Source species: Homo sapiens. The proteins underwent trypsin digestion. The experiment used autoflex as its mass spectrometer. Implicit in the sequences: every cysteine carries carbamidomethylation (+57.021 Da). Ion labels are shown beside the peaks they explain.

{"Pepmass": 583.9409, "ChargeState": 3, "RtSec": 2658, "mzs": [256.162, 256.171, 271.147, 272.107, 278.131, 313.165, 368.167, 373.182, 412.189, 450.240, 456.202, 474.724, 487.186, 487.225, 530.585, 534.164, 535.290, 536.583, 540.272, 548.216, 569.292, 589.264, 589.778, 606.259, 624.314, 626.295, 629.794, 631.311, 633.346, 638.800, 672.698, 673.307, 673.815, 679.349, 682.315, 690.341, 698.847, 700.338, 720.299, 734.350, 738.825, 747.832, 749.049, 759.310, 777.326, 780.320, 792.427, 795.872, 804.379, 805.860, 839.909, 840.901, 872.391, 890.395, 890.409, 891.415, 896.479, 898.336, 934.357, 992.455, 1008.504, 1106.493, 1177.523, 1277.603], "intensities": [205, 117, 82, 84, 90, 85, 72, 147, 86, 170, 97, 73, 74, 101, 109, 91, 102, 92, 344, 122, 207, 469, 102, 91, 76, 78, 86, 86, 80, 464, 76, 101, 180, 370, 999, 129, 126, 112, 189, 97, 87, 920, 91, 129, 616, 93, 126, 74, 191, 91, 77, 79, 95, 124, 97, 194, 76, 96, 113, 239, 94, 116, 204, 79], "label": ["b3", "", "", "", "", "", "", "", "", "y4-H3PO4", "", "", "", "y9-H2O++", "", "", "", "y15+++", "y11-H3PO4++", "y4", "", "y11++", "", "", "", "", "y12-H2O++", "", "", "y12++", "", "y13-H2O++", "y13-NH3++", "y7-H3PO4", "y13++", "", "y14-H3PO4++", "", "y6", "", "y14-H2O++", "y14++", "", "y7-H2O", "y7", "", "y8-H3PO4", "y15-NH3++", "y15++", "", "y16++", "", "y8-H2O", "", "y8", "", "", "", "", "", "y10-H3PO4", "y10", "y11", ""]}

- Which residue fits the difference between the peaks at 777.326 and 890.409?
  It works out to 113.083, which fits leucine or isoleucine (L/I) (residue mass 113.084).

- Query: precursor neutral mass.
  Take the m/z, subtract 1.00728, multiply what remains by 3, and you get 1748.801 Da.

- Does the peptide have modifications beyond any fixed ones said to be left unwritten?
  Yes, specifically phosphorylation on S15.

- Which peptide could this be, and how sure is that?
  AALMSVADTLGTAHS(+79.97)PK
Probability correct: 99%